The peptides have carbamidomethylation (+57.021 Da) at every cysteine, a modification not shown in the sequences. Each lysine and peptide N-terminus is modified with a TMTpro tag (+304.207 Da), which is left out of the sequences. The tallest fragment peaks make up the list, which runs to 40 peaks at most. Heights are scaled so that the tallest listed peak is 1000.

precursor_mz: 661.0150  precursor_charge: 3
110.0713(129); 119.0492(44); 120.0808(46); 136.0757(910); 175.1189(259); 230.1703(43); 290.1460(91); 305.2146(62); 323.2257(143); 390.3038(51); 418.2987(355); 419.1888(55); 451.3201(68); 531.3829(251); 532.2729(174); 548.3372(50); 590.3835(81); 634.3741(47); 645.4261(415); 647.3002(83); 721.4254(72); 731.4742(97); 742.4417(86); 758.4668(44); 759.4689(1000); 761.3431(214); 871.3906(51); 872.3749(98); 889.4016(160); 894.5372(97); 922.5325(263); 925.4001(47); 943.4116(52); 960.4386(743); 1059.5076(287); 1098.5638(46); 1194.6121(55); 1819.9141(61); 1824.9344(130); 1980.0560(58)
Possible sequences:
  LLNNYVAQNDIEDR (99%)
Mods: only the fixed ones | Formula: C79[13C]7H138N22[15N]2O29 | Calculated monoisotopic mass: 1980.0237 Da | Precursor error: -0.3 ppm | Bond coverage: 13 of 13 | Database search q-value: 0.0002 | Taxon: Rattus norvegicus | Neutral mass: 1980.023 Da | Residues whose order the peaks leave open: none
Peaks accounted for: {"136.0757": "immonium Y", "175.1189": "y1", "290.1460": "y2", "305.2146": "intact tag", "390.3038": "a1", "418.2987": "b1", "419.1888": "y3", "531.3829": "b2", "532.2729": "y4", "645.4261": "b3", "647.3002": "y5", "731.4742": "a4", "742.4417": "b4-NH3", "759.4689": "b4", "761.3431": "y6", "871.3906": "y7-H2O", "872.3749": "y7-NH3", "889.4016": "y7", "894.5372": "a5", "922.5325": "b5", "943.4116": "y8-NH3", "960.4386": "y8", "1059.5076": "y9"}

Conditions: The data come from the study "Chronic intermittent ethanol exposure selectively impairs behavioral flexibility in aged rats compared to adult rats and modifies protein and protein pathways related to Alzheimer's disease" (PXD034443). Sample from Rattus norvegicus. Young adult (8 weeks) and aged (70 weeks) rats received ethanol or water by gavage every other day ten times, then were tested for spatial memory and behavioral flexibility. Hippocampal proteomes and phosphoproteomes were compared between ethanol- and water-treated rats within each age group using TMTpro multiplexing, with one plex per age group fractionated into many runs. The sample: material: hippocampus; time: young adult (8 weeks old at start); tmt mix: ethanol gavage and water gavage rats; fraction: 1. The digest was prepared with trypsin. Mass spectrometer used: Q Exactive HF.